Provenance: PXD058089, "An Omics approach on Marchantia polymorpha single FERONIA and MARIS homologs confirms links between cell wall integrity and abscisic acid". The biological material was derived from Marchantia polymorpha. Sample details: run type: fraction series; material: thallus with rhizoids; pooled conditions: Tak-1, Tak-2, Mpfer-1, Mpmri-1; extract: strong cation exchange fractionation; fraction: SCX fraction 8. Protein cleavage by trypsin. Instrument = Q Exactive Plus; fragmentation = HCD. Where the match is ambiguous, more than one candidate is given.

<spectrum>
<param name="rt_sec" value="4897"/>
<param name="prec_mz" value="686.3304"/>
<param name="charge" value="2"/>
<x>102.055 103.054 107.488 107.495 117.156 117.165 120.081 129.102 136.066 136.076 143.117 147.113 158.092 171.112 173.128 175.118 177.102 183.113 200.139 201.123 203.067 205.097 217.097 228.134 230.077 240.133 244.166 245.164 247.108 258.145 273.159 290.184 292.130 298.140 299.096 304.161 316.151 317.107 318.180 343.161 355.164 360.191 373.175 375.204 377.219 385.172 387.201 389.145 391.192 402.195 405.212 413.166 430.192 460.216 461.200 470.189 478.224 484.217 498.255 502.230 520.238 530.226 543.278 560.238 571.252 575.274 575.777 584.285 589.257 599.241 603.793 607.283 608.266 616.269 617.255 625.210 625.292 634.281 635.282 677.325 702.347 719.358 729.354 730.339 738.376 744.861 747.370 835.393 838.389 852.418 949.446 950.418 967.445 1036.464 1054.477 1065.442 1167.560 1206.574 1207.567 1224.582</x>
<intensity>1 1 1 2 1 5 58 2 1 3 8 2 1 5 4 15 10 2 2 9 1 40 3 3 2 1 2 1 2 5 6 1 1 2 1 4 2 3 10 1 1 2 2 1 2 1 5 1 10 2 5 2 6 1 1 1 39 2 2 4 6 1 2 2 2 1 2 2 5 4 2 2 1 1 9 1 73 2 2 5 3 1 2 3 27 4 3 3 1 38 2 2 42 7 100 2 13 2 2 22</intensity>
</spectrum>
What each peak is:
102.055: imm E
120.081: imm F
143.117: internal GL-CO
158.092: y1-NH3
171.112: internal GL
173.128: internal LS-CO
175.118: y1
177.102: a2
183.113: internal LS-H2O
200.139: internal NL-CO
201.123: internal LS
203.067: internal SD
205.097: b2
228.134: internal NL
230.077: internal DN
240.133: internal GLS-H2O
258.145: internal GLS
290.184: a3
298.140: internal LSD-H2O
299.096: internal SDN-H2O
304.161: y2
316.151: internal LSD
317.107: internal SDN
318.180: b3
343.161: internal DNL
375.204: internal NLF
377.219: a4
387.201: b4-H2O
391.192: y3
405.212: b4
430.192: internal LSDN
460.216: y4-H2O
461.200: y4-NH3
478.224: y4
502.230: b5-H2O
520.238: b5
575.274: y10-H2O++
584.285: y10++
603.793: y11-H2O++
607.283: y5-H2O
608.266: y5-NH3
616.269: b6-H2O
617.255: b6-NH3
625.292: y5
634.281: b6
677.325: prec-H2O++
729.354: b7-H2O
730.339: b7-NH3
738.376: y6
747.370: b7
835.393: y7-NH3
852.418: y7
950.418: y8-NH3
967.445: y8
1036.464: y9-H2O
1054.477: y9
1167.560: y10
1206.574: y11-H2O
1207.567: y11-H2O M+1
1224.582: y11
Peptide call: FGLSDNLFSSER
Confidence in the match: confident
Runners-up: none close
Calculated monoisotopic mass: 1370.6466 Da
Mass error: -0.3 ppm
Bond coverage: 11 of 11
Stretches of unproven order: none